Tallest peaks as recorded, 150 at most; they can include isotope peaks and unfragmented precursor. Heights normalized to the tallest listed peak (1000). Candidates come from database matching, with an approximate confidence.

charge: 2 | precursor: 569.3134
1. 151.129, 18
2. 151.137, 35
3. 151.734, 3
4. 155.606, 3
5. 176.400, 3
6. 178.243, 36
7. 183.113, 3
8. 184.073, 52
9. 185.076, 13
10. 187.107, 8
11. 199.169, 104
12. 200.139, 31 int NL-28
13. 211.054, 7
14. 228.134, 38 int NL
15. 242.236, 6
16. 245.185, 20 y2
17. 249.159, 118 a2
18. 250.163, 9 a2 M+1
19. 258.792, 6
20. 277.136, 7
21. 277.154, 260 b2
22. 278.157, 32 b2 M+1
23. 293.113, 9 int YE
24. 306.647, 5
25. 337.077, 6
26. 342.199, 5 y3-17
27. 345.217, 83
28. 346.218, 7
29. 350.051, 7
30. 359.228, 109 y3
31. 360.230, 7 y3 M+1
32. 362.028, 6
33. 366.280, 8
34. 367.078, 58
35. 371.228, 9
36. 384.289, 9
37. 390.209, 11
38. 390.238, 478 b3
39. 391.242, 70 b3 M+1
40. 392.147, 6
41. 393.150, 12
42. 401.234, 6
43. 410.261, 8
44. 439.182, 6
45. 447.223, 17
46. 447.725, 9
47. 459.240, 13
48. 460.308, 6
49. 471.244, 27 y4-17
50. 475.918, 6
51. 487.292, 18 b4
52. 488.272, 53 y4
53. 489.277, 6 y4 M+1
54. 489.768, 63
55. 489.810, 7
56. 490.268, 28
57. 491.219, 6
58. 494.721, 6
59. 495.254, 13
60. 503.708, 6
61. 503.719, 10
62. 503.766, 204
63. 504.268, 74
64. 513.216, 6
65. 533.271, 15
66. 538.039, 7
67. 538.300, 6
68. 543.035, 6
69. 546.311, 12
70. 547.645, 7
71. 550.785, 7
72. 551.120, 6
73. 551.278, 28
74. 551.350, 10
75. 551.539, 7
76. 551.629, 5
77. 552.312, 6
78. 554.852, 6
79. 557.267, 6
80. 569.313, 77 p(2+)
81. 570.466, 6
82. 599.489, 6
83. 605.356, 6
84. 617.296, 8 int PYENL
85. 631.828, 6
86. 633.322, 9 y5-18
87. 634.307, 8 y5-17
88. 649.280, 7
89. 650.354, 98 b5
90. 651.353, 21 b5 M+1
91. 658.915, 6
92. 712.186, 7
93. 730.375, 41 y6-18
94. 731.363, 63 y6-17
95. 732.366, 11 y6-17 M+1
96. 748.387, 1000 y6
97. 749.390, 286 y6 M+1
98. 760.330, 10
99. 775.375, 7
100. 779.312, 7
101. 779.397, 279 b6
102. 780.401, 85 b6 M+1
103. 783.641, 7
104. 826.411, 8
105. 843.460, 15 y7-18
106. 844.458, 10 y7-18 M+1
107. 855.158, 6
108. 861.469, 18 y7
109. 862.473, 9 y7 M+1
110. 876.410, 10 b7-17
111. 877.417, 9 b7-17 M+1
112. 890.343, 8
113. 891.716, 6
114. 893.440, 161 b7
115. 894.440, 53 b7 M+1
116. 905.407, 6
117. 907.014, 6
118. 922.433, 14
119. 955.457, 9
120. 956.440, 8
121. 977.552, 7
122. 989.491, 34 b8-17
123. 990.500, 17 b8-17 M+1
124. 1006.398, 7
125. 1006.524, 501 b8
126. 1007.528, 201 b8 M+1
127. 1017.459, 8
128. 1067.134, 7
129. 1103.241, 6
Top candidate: YLLPYENLL
Estimated confidence: 0.99
Alternatives: none close
Modifications: none
Chemical formula: C56H84N10O15
Precursor error: +0.4 ppm
Intensity explained: 76%
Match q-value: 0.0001
Observed mass: 1136.612 Da

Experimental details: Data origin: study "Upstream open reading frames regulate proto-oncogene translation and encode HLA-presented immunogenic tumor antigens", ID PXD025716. Taxon: Homo sapiens. The sample: material: CD34-enriched hematopoietic progenitor cells from mobilized blood; clinical group: benign (no hematological malignancy); extract: HLA class I peptides (W6/32 immunoaffinity); method: nano-LC-MS/MS, Orbitrap Fusion Lumos, CID, positive. The analysis was done without digesting the sample with a protease. Fragmentation method: CID.